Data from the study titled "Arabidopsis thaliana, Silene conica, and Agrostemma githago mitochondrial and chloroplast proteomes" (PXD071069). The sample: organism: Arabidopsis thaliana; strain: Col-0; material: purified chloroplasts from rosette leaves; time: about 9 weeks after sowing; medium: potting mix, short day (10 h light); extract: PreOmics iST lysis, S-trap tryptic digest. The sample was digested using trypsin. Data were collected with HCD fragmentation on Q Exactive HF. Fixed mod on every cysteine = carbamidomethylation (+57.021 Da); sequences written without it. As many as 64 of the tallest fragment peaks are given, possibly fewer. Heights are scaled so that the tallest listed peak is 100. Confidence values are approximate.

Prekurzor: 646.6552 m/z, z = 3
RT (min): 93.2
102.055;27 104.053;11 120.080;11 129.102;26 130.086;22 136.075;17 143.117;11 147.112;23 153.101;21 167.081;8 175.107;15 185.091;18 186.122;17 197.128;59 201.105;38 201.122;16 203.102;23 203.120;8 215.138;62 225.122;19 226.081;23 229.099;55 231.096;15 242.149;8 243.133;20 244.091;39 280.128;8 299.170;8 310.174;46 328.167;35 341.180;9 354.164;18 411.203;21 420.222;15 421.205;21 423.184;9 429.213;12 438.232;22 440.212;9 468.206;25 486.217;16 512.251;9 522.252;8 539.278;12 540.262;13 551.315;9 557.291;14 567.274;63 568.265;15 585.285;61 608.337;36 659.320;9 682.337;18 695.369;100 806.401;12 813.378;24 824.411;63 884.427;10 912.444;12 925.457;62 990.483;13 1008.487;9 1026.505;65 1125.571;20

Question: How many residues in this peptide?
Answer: Number of residues: 17.

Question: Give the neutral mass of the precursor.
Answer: Using (m/z − 1.00728) × 3, the mass is 1936.944 Da.

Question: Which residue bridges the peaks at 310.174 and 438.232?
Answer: They sit 128.058 apart, and that matches glutamine (Q) (residue mass 128.059).

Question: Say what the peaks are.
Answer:
m/z 695.37: y6
m/z 1026.51: y9
m/z 567.27: b5-H2O
m/z 824.41: y7
m/z 215.14: a2
m/z 925.46: y8
m/z 585.29: b5
m/z 197.13: int. VP
m/z 229.10: int. PM
m/z 310.17: y2
m/z 244.09: int. EN
m/z 201.11: int. PM-CO
m/z 608.34: y5
m/z 328.17: int. VPM
m/z 102.06: a1
m/z 129.10: y1-H2O
m/z 468.21: b4-H2O
m/z 813.38: b7
m/z 203.10: int. TT
m/z 226.08: int. EN-H2O
m/z 147.11: y1
m/z 438.23: y3
m/z 130.09: y1-NH3
m/z 421.21: y3-NH3
m/z 1125.57: y10
m/z 243.13: b2
m/z 225.12: b2-H2O
m/z 682.34: b6
m/z 354.16: b3-H2O
m/z 185.09: int. TT-H2O
m/z 136.08: imm. Y
m/z 486.22: b4
m/z 201.12: int. VT
m/z 231.10: int. TE
m/z 420.22: y3-H2O
m/z 175.11: int. TT-CO
m/z 557.29: a5
m/z 806.40: y7-H2O
m/z 429.21: int. PMVT
m/z 912.44: b8
m/z 104.05: imm. M
m/z 551.32: y4
m/z 1008.49: y9-H2O
m/z 440.21: int. ENVP
m/z 242.15: int. LQ
m/z 299.17: int. GLQ

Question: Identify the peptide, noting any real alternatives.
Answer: ELENVPMVTTESGLQYK - 99%

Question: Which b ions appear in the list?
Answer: b2, b4, b5, b6, b7 and b8.

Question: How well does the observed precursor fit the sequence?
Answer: Theory gives m/z 646.6557; the error is then -0.7 ppm.

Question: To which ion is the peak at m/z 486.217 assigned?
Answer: Identity of m/z 486.217: b4 - the first 4 residues (ELEN), charge 1+.

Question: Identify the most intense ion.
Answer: Peak at m/z 695.369, assigned y6: the last 6 residues (SGLQYK), charge 1+.